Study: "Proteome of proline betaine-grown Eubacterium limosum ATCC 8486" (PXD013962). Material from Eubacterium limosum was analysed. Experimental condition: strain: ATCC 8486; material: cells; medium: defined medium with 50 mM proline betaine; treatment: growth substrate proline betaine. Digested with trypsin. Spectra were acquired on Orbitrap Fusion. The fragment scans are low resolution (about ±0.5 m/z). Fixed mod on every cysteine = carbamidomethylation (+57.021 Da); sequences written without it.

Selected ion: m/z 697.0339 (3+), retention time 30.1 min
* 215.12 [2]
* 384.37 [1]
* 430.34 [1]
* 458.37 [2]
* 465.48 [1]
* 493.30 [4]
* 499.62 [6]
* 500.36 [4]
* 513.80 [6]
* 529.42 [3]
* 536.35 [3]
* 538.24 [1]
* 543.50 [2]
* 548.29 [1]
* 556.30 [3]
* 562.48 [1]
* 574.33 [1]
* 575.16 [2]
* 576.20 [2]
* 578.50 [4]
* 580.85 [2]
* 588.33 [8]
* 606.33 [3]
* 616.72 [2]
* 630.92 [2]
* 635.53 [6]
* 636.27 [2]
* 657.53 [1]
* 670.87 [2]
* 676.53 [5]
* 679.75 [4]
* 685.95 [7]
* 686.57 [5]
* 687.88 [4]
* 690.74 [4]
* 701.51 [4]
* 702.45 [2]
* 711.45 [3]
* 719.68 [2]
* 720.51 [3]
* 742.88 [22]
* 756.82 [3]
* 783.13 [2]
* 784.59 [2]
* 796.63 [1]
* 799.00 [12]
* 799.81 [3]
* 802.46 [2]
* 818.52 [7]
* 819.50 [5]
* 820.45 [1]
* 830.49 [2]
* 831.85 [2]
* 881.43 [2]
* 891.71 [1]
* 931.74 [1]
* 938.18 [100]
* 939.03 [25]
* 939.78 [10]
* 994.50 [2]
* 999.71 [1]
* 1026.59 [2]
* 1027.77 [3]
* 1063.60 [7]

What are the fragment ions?
m/z 1026.59: y9
m/z 513.80: y9 2+
m/z 635.53: y11 2+
m/z 685.95: y12 2+
m/z 742.88: y13 2+
m/z 799.00: y14 2+
m/z 938.18: y16 2+
m/z 493.30: b4
m/z 606.33: b5
m/z 1063.60: b9
m/z 588.33: b5-H2O
m/z 802.46: b7-H2O

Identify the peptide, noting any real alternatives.
- TIDYILTDKPVGQFYTSK | confident

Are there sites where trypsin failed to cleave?
It has none.